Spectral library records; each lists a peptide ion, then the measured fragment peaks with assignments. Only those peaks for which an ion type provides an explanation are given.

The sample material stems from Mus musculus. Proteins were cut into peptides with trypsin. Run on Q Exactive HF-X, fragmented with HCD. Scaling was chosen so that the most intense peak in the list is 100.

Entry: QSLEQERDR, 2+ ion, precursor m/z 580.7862
	(84.045; 5) = imm E-H2O
	(86.097; 16) = imm L/I
	(101.072; 10) = a1
	(112.087; 9) = imm R-NH3
	(175.119; 62) = y1
	(216.098; 10) = b2
	(290.145; 6) = y2
	(329.186; 3) = b3
	(352.179; 8) = y5++
	(428.235; 4) = y3-H2O
	(429.222; 4) = y3-NH3
	(441.198; 3) = b4-NH3
	(446.249; 4) = y3
	(473.241; 4) = y7++
	(571.781; 62) = parent-H2O++
	(572.276; 100) = parent-NH3++
	(686.325; 7) = y5-NH3
	(815.367; 7) = y6-NH3
	(928.455; 4) = y7-NH3
	(968.450; 3) = b8-H2O
	(969.436; 4) = b8-NH3
	(986.458; 11) = b8
Estimated probability: 99%

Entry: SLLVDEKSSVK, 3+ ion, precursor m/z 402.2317
	(84.045; 11) = imm E-H2O
	(84.081; 33) = imm K-NH3
	(86.097; 89) = imm L/I
	(88.040; 8) = imm D
	(129.102; 56) = y1-H2O
	(147.113; 24) = y1
	(173.129; 100) = a2
	(185.165; 34) = internal LV-CO
	(201.123; 17) = b2
	(213.160; 7) = internal LV
	(330.186; 5) = y6-H2O++
	(345.179; 3) = internal EKS
	(396.708; 5) = y7++
	(420.248; 6) = y4
	(446.243; 6) = y8++
	(502.788; 6) = y9++
	(677.385; 4) = y6
	(792.410; 21) = y7
	(891.489; 5) = y8
Estimated probability: 99%